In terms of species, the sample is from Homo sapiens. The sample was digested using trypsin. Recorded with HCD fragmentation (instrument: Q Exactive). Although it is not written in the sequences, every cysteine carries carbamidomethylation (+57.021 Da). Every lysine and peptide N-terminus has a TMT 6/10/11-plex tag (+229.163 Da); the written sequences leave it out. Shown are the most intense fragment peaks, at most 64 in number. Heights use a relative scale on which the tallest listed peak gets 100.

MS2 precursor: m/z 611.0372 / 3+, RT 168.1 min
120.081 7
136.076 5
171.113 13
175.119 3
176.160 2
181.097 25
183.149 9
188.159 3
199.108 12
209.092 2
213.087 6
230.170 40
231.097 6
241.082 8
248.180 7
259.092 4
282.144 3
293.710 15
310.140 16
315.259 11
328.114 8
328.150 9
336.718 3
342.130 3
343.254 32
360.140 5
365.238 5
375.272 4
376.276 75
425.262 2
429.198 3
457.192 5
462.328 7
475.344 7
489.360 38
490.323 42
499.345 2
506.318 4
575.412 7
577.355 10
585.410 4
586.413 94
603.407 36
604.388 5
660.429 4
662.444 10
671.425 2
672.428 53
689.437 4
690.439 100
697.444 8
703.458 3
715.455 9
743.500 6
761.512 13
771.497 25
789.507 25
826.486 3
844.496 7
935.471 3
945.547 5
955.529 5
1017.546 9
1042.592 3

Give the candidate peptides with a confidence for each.
LFLSVPTEEPLK, probability 99%

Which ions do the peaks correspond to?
{"Imm-F": 120.081, "internal-PT-CO": 171.113, "internal-PT-H2O": 181.097, "internal-PT": 199.108, "internal-TE-H2O": 213.087, "tag ion": 230.170, "internal-TE": 231.097, "internal-EE-H2O": 241.082, "internal-EE": 259.092, "y3²⁺": 293.710, "internal-PTE-H2O": 310.140, "a1": 315.259, "internal-PTE": 328.150, "internal-TEE-H2O": 342.130, "b1": 343.254, "internal-TEE": 360.140, "y1": 376.276, "internal-PTEE": 457.192, "a2": 462.328, "y2": 489.360, "b2": 490.323, "a3": 575.412, "y3": 586.413, "b3": 603.407, "a4": 662.444, "b4-H2O": 672.428, "b4": 690.439, "y4-H2O": 697.444, "y4": 715.455, "a5": 761.512, "b5-H2O": 771.497, "b5": 789.507, "y5-H2O": 826.486, "y5": 844.496, "y6": 945.547, "y7": 1042.592}

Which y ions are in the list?
y1, y2, y3, y4, y5, y6 and y7.